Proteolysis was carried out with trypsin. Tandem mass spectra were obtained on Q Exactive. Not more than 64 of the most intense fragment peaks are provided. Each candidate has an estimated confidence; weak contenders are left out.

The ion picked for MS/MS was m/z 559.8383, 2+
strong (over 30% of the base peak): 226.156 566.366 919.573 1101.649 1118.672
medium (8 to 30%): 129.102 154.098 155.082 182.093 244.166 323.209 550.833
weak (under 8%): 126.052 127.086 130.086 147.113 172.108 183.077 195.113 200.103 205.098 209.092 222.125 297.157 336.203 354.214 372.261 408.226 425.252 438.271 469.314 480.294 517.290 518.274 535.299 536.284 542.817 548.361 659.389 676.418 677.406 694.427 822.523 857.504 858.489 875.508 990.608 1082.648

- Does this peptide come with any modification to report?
  Negative.

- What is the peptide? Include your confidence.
  #1 QAPKQPPKPK: very strong

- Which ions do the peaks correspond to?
  129.102	y1-H2O
130.086	y1-NH3
147.113	y1
172.108	a2
182.093	b2-H2O
183.077	b2-NH3
200.103	b2
226.156	y2-H2O
244.166	y2
297.157	b3
323.209	int PPK
354.214	int PKQ
372.261	y3
408.226	b4-NH3
425.252	b4
469.314	y4
535.299	b5-H2O
536.284	b5-NH3
550.833	precursor-H2O 2+
566.366	y5
676.418	int PKQPPK
677.406	y6-NH3
694.427	y6
822.523	y7
857.504	b8-H2O
858.489	b8-NH3
875.508	b8
919.573	y8
990.608	y9
1118.672	precursor